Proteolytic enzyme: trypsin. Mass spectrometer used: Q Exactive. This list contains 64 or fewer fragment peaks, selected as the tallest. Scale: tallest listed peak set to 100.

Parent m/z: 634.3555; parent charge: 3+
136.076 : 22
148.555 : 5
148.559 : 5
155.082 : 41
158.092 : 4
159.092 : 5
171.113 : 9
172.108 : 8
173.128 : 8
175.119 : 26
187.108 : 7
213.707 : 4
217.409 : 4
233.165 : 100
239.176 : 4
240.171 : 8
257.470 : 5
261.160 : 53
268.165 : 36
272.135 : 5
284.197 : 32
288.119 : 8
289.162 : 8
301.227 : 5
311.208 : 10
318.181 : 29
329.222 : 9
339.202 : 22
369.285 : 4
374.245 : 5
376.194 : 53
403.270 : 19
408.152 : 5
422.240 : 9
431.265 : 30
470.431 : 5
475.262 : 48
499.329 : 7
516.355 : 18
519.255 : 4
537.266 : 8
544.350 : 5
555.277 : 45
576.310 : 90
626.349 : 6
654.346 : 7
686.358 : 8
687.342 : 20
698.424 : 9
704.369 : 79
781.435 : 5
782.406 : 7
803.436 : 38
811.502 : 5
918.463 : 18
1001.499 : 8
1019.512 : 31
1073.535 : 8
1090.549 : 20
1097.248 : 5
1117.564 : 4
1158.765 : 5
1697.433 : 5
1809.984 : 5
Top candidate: LFLGLPGLATDVQTVSNR - secure
Explained intensity: 83% | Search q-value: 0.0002 | Measured neutral mass: 1900.045 Da | Order taken from the database: L1-F2, P6-G7
Peak labels:
136.076 : 22 none
148.555 : 5 none
148.559 : 5 none
155.082 : 41 int(PG)
158.092 : 4 y1-NH3
159.092 : 5 none
171.113 : 9 int(LG)
172.108 : 8 none
173.128 : 8 none
175.119 : 26 y1
187.108 : 7 int(VS)
213.707 : 4 none
217.409 : 4 none
233.165 : 100 a2
239.176 : 4 none
240.171 : 8 none
257.470 : 5 none
261.160 : 53 b2
268.165 : 36 int(GLP)
272.135 : 5 y2-NH3
284.197 : 32 int(LGL)
288.119 : 8 int(ATD)
289.162 : 8 y2
301.227 : 5 none
311.208 : 10 none
318.181 : 29 int(FLG)
329.222 : 9 none
339.202 : 22 int(PGLA)
369.285 : 4 none
374.245 : 5 b3
376.194 : 53 y3
403.270 : 19 a4
408.152 : 5 none
422.240 : 9 none
431.265 : 30 b4
470.431 : 5 none
475.262 : 48 y4
499.329 : 7 none
516.355 : 18 a5
519.255 : 4 none
537.266 : 8 y10-NH3^2
544.350 : 5 b5
555.277 : 45 int(PGLATD)
576.310 : 90 y5
626.349 : 6 none
654.346 : 7 none
686.358 : 8 y6-H2O
687.342 : 20 y6-NH3
698.424 : 9 b7
704.369 : 79 y6
781.435 : 5 none
782.406 : 7 none
803.436 : 38 y7
811.502 : 5 b8
918.463 : 18 y8
1001.499 : 8 y9-H2O
1019.512 : 31 y9
1073.535 : 8 none
1090.549 : 20 y10
1097.248 : 5 none
1117.564 : 4 none
1158.765 : 5 none
1697.433 : 5 none
1809.984 : 5 none